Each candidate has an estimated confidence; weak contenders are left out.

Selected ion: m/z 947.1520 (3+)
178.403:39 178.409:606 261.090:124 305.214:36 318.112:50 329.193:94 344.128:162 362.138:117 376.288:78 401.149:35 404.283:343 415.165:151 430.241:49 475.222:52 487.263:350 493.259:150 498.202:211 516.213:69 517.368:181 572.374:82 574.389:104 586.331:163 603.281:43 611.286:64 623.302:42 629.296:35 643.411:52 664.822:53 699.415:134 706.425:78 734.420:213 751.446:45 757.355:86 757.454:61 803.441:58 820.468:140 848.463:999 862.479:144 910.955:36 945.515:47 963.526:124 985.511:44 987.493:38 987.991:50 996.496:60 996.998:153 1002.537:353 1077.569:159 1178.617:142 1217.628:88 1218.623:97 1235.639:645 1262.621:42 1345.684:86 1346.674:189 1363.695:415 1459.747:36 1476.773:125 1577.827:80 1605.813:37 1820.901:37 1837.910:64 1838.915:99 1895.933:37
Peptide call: [+304.2071]-VLGC[+57.0215]NPGP[+15.9949]M[+15.9949]TLQGTNTYLVGTGPR
Probability correct: 0.90
Molecular formula: C115[13C]7H200N32[15N]2O39S2 | Theoretical neutral mass: 2838.4329 Da | Error: +0.5 ppm | Matched intensity: 78% | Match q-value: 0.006 | Measured neutral mass: 2838.434 Da | Order not fixed by the main ion series: P8-M9, T10-L11, G22-R24
Marked peaks:
| m/z | ion |
|---|---|
| 329.19 | y3 |
| 430.24 | y4 |
| 487.26 | y5 |
| 586.33 | y6 |
| 699.42 | y7 |
| 862.48 | y8 |
| 963.53 | y9 |
| 1077.57 | y10 |
| 1178.62 | y11 |
| 1235.64 | y12 |
| 1363.70 | y13 |
| 1577.83 | y15 |
| 1837.91 | y17 |
| 996.50 | y19^2+ |
| 404.28 | b1 |
| 517.37 | b2 |
| 574.39 | b3 |
| 734.42 | b4 |
| 848.46 | b5 |
| 945.52 | b6 |
| 1002.54 | b7 |
| 1262.62 | b9 |
| 1217.63 | y12-18 |
| 1218.62 | y12-17 |
| 1345.68 | y13-18 |
| 1346.67 | y13-17 |
| 1820.90 | y17-17 |
| 910.96 | y17-17^2+ |
| 987.49 | y19-18^2+ |
| 987.99 | y19-17^2+ |
| 985.51 | b7-17 |
| 376.29 | a1 |
| 706.43 | a4 |
| 820.47 | a5 |
| 261.09 | int. P[+15.9949]M[+15.9949] |
| 318.11 | int. GP[+15.9949]M[+15.9949] |
| 344.13 | int. P[+15.9949]M[+15.9949]T-18 |
| 362.14 | int. P[+15.9949]M[+15.9949]T |
| 415.17 | int. PGP[+15.9949]M[+15.9949] |
| 475.22 | int. P[+15.9949]M[+15.9949]TL |
| 516.21 | int. PGP[+15.9949]M[+15.9949]T |
| 603.28 | int. P[+15.9949]M[+15.9949]TLQ |
| 629.30 | int. PGP[+15.9949]M[+15.9949]TL |
| 305.21 | whole tag |
| 1838.92 | y17 13C |

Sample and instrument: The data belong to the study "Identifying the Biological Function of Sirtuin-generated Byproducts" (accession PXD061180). This one is from Homo sapiens. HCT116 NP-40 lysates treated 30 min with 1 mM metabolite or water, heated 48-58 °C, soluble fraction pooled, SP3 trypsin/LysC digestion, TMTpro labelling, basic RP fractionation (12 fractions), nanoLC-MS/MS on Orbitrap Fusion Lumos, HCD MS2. Conditions of this sample: strain: HCT116; material: cell lysate; extract: soluble fraction after 48-58 °C heat gradient; multiplexed treatments: water control, O-acetyl-ADP-ribose, ADP-ribose, nicotinamide, NAD, AMP (1 mM each). Enzymatic digestion was performed using trypsin. Measured on Orbitrap Fusion Lumos (HCD).